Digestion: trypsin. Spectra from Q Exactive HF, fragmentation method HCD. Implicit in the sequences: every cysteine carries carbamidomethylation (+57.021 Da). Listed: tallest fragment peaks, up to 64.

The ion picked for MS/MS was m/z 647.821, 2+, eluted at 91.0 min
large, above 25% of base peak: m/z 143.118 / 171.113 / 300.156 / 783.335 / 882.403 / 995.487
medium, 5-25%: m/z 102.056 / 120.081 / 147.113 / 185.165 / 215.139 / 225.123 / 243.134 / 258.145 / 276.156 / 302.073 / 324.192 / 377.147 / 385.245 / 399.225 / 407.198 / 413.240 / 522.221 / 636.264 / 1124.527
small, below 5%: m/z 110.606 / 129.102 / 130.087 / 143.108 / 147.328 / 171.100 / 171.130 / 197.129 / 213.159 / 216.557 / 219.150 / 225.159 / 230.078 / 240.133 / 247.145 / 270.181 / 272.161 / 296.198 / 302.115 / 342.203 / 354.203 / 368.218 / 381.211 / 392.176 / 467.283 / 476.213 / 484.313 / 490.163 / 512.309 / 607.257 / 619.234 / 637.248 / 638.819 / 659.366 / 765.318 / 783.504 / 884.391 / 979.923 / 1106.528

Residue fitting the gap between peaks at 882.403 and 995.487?
The difference is 113.084, which corresponds to leucine or isoleucine (L/I), residue mass 113.084.

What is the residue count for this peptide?
Residue count: 11.

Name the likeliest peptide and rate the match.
{"GIELVFNDMEK": "99%"}

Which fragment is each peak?
102.056: immonium E
120.081: immonium F
129.102: y1-H2O
130.087: y1-NH3
143.118: a2
147.113: y1
171.113: b2
185.165: internal LV-CO
213.159: internal LV
215.139: internal IE-CO
219.150: internal VF-CO
225.123: internal IE-H2O
230.078: internal ND
243.134: internal IE
247.145: internal VF
258.145: y2-H2O
272.161: a3
276.156: y2
300.156: b3
324.192: internal ELV-H2O
342.203: internal ELV
377.147: internal FND
385.245: a4
392.176: y6++
407.198: y3
413.240: b4
476.213: internal VFND
484.313: a5
490.163: internal NDME
512.309: b5
522.221: y4
619.234: y5-NH3
636.264: y5
638.819: prec-H2O++
765.318: y6-H2O
783.335: y6
882.403: y7
995.487: y8
1106.528: y9-H2O
1124.527: y9

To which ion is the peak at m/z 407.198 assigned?
For m/z 407.198, the assignment is y3: the last 3 residues (MEK), charge 1+.

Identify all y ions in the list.
y1, y2, y3, y4, y5, y6, y7, y8 and y9.